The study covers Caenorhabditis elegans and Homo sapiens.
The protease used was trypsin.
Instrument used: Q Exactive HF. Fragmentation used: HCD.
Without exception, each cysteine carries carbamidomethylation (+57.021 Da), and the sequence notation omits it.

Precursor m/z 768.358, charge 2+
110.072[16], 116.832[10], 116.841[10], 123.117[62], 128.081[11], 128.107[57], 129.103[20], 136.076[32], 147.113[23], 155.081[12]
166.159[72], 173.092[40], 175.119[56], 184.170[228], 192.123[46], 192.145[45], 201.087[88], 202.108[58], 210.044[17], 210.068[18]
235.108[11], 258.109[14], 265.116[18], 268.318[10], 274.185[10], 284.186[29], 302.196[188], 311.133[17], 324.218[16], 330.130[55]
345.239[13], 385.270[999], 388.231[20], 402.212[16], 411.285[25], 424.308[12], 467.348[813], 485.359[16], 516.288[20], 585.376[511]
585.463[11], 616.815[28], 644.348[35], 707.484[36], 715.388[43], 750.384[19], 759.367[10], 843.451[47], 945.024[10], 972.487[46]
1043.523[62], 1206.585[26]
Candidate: AEEYAEQAQQNVR (strong)
Matched intensity: 14%; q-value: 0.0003; Protein match: Putative syntaxin-4 (syx-4, P91409); Neutral mass: 1534.701 Da; Residues the ladder does not order: A1-E2
Ions assigned:
* 136.08 = immonium Y
* 173.09 = a2
* 175.12 = y1
* 201.09 = b2
* 274.19 = y2
* 330.13 = b3
* 388.23 = y3
* 516.29 = y4
* 644.35 = y5
* 715.39 = y6
* 843.45 = y7
* 972.49 = y8
* 1043.52 = y9
* 1206.59 = y10